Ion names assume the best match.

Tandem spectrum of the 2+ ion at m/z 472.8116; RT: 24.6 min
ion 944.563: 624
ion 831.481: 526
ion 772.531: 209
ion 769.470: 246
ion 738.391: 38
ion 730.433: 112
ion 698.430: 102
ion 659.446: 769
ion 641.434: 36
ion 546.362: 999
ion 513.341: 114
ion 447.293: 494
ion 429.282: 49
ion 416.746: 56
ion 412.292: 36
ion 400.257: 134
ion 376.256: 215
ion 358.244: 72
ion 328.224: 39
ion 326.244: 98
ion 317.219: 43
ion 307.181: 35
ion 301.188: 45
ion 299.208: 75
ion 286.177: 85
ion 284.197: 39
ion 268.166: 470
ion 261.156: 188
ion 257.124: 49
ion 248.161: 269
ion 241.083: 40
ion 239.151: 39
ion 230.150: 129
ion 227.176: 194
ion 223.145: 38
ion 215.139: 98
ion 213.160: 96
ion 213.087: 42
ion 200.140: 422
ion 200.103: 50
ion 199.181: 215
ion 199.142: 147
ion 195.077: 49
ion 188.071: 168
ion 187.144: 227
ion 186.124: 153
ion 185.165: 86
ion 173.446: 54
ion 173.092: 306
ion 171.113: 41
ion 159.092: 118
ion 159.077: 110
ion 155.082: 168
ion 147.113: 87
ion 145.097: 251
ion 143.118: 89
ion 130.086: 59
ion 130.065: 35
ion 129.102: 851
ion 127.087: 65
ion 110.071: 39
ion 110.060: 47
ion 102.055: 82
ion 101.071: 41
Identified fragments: 147.113: y1 +K, 248.161: y2 +T, 376.256: y3 +K, 447.293: y4 +A, 546.362: y5 +V, 659.446: y6 +L, 772.531: y7 +L, 173.092: b2 +AT, 286.177: b3 +L, 129.102: y1-H2O, 130.086: y1-NH3, 230.150: y2-H2O, 358.244: y3-H2O, 429.282: y4-H2O, 641.434: y6-H2O, 155.082: b2-H2O, 268.166: b3-H2O, 145.097: a2, 143.118: internal VA-CO, 171.113: internal VA, 185.165: internal LV-CO, 187.144: internal TL-CO, 199.181: internal LL-CO, 200.140: internal AK, 213.160: internal LV, 215.139: internal TL, 227.176: internal LL, 284.197: internal LVA, 299.208: internal VAK, 301.188: internal AKT, 326.244: internal LLV, 328.224: internal TLL, 400.257: internal VAKT, 412.292: internal LVAK
Suggested sequence: ATLLVAKTK [confident]
Mods: none | Chemical formula: C43H81N11O12 | Theoretical neutral mass: 943.6066 Da | Error: +2.1 ppm | Intensity explained: 68% | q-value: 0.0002 | From protein: Protein adenylyltransferase FICD (FICD, Q9BVA6) | Order not shown by the fragments: A1-T2

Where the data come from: Derived from Homo sapiens. Digestion protocol: none (no protease). Acquisition instrument: Orbitrap Fusion.